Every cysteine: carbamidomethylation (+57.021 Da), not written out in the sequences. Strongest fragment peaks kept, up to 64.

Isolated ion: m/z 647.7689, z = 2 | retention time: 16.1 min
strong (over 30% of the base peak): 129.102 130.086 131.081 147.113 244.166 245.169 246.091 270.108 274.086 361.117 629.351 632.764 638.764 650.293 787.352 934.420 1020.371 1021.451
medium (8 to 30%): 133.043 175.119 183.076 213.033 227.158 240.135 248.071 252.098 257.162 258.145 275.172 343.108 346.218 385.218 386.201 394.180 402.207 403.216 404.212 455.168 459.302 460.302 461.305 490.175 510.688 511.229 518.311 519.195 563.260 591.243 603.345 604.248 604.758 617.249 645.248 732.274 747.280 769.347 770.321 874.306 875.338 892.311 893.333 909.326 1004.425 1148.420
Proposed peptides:
- [Delta:H(2)C(2)]-SCSFHSCQQK, 90%
Precursor mass error: +0.2 ppm
Intensity explained: 61%
Neutral mass: 1293.523 Da
Assignments: 129.102 y1-H2O | 787.352 y6 | 1021.451 y8 | 650.293 y5 | 246.091 a2 | 147.113 y1 | 274.086 b2 | 130.086 y1-NH3 | 934.420 y7 | 361.117 b3 | 638.764 precursor-H2O(2+) | 1020.371 b8 | 563.260 y4 | 258.145 y2-NH3 | 645.248 b5 | 343.108 b3-H2O | 275.172 y2 | 617.249 a5 | 386.201 y3-NH3 | 591.243 y9(2+) | 770.321 y6-NH3 | 732.274 b6 | 892.311 b7 | 490.175 b4-H2O | 1148.420 b9 | 257.162 y2-H2O | 1004.425 y8-NH3 | 510.688 b8(2+) | 394.180 y6(2+) | 511.229 y8(2+) | 248.071 CS internal | 385.218 y3-H2O | 769.347 y6-H2O | 133.043 imm. C(cam) | 874.306 b7-H2O

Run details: The specimen is from Dicentrarchus labrax. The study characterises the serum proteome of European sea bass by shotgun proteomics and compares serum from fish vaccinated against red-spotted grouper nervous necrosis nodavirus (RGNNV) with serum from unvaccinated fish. Conditions of this sample: material: blood serum. Enzyme: trypsin. Which instrument? Orbitrap Exploris 480.